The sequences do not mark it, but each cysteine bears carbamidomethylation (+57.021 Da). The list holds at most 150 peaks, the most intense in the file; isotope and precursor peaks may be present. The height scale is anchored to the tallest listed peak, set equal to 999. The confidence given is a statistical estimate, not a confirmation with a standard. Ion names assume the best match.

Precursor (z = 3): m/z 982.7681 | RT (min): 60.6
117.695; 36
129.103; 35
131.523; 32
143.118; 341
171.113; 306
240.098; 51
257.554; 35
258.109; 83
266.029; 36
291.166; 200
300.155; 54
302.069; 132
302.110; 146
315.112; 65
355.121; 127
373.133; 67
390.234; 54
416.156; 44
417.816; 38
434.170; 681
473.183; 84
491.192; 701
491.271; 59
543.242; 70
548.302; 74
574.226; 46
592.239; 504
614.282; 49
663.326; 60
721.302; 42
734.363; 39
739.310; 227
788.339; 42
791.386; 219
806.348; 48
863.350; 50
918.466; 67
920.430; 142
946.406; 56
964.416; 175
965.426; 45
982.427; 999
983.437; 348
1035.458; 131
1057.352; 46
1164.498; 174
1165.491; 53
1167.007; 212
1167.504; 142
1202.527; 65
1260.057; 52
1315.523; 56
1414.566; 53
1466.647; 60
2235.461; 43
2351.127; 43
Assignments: 291.17 -> y3 +GSK, 390.23 -> y4 +V, 548.30 -> y6 +GT, 663.33 -> y7 +N(deam), 734.36 -> y8 +A, 791.39 -> y9 +G, 920.43 -> y10 +E, 1035.46 -> y11 +D, 1164.50 -> y12 +E, 1167.01 -> y23^2+, 1202.53 -> y24^2+ +A, 1260.06 -> y25^2+ +D, 171.11 -> b2 +AV, 300.16 -> b3 +E, 543.24 -> b5 +QD, 614.28 -> b6 +A, 129.10 -> y1-H2O, 143.12 -> a2, 258.11 -> int ADA, 355.12 -> int EQD-H2O, 373.13 -> int EQD, 1167.50 -> y23^2+ 13C
Peptide call: AVEQDAPIFHADADSSQEDEGAN(deam)GTVGSK
Reliability: firm
Mods: deamidation on N23
Molecular formula: C121H184N34O52
Theoretical neutral mass: 2945.2799 Da
Precursor mass error: +0.9 ppm
Cleavages seen: 14 of 28
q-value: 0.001
Protein's organism: Liquorilactobacillus hordei
Neutral mass: 2945.282 Da
Order taken from the database: A1-V2, P7-Q17, G24-T25, G27-K29

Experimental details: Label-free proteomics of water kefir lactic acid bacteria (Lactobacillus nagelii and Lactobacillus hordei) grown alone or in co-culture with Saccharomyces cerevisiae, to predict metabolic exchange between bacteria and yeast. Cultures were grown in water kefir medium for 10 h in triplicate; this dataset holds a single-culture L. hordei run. The proteins were cleaved with trypsin. The measurements used Q Exactive HF as the mass spectrometer and HCD for fragmentation.